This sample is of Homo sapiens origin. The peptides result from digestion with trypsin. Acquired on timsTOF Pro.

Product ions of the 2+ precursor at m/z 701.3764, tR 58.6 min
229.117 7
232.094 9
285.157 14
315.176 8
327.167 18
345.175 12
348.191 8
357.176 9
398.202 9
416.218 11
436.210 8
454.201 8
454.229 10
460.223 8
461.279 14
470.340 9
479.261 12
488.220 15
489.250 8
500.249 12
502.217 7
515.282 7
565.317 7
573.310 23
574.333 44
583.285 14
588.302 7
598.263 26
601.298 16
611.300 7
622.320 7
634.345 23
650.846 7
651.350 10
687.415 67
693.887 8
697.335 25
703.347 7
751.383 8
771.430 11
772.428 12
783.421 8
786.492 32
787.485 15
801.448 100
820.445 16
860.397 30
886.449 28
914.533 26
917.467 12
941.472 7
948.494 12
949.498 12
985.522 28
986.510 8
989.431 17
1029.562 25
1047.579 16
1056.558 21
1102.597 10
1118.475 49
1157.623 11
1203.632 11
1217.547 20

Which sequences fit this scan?
TPTGMLPSGVLSGGK, probability 99%

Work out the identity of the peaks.
348.191 -> y4 | 461.279 -> y5 | 801.448 -> y9 | 914.533 -> y10 | 1102.597 -> y12 | 1203.632 -> y13 | 650.846 -> y14^2+ | 357.176 -> b4 | 488.220 -> b5 | 601.298 -> b6 | 941.472 -> b10 | 783.421 -> y9-H2O | 583.285 -> b6-H2O | 460.223 -> a5 | 573.310 -> a6 | 651.350 -> y14^2+ iso1